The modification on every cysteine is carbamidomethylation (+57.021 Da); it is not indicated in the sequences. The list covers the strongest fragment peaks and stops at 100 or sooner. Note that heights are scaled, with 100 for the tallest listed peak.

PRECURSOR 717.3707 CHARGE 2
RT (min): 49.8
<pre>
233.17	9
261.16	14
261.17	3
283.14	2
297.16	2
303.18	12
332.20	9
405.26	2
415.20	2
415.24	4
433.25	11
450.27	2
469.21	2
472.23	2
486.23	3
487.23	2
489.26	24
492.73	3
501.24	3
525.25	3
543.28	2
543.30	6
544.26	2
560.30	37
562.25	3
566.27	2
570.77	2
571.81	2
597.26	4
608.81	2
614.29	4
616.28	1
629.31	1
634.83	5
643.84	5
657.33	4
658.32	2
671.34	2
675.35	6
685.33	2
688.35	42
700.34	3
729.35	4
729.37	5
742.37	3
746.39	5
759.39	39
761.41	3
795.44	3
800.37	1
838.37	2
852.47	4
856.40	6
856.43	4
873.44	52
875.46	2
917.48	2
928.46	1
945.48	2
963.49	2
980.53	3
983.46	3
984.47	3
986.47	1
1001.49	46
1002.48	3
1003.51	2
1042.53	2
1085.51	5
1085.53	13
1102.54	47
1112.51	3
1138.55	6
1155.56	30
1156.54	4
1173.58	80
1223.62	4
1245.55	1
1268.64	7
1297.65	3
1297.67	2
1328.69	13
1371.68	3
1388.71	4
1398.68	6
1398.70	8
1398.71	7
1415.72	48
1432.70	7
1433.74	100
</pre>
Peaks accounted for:
233.17 → a2
261.16 → b2
303.18 → y2
332.20 → b3
415.20 → internal ATQN
415.24 → b4-H2O
433.25 → b4
472.23 → y3-NH3
489.26 → y3
543.30 → b5-H2O
560.30 → y4
634.83 → y11-H2O 2+
643.84 → y11 2+
657.33 → b6-H2O
658.32 → b6-NH3
675.35 → b6
688.35 → y5
742.37 → y6-NH3
746.39 → b7
759.39 → y6
856.40 → y7-NH3
856.43 → b8-H2O
873.44 → y7
917.48 → a9
928.46 → b9-NH3
945.48 → b9
984.47 → y8-NH3
1001.49 → y8
1085.51 → y9-NH3
1102.54 → y9
1155.56 → y10-H2O
1156.54 → y10-NH3
1173.58 → y10
1268.64 → y11-H2O
1433.74 → p
Best candidate: FIATQNAQAWQR (0.99)
Mods: none | Elemental formula: C64H96N20O18 | Calculated monoisotopic mass: 1432.7211 Da | Cleavages seen: 10 of 11 | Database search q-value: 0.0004 | Precursor neutral mass: 1432.727 Da | Order not shown by the fragments: Q11-R12

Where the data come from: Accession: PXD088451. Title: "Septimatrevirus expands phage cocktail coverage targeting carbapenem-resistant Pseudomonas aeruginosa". The peptides result from digestion with trypsin. Run on timsTOF HT.